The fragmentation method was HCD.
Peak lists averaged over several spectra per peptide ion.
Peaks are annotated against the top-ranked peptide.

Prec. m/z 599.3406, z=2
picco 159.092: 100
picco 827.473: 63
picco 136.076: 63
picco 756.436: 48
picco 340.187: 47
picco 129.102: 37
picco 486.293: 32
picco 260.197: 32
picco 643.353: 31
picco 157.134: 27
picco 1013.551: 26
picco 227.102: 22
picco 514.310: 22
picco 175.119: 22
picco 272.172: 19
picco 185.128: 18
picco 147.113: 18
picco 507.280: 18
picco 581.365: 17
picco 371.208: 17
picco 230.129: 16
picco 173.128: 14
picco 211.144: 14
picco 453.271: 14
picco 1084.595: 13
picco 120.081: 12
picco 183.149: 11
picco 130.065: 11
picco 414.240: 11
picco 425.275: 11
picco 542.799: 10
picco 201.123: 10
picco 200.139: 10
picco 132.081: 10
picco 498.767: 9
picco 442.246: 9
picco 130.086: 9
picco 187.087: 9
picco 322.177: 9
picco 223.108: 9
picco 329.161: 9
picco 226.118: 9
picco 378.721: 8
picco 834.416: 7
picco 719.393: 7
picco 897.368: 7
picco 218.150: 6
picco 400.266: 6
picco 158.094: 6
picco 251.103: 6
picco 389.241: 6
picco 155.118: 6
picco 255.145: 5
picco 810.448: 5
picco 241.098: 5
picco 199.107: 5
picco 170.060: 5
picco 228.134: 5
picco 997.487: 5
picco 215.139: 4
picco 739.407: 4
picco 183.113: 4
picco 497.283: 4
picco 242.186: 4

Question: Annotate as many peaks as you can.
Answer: 175.119 is y1 | 272.172 is y2 | 400.266 is y3 | 514.310 is y4 | 643.353 is y5 | 322.177 is y5(2+) | 756.436 is y6 | 378.721 is y6(2+) | 827.473 is y7 | 414.240 is y7(2+) | 1013.551 is y8 | 507.280 is y8(2+) | 1084.595 is y9 | 542.799 is y9(2+) | 185.128 is b2 | 371.208 is b3 | 442.246 is b4 | 158.094 is y1-NH3 | 255.145 is y2-NH3 | 497.283 is y4-NH3 | 739.407 is y6-NH3 | 810.448 is y7-NH3 | 498.767 is y8-NH3(2+) | 157.134 is a2 | 329.161 is AWA internal | 159.092 is immonium W

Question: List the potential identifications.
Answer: IAWALENKPR
ID confidence: 99%
Competing matches: n/a

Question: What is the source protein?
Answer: Hydrogenase-1 small chain (hyaA, P69739), residues 42 to 51.

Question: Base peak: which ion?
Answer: m/z: 159.092 | Ion: immonium W | Description: the immonium ion of tryptophan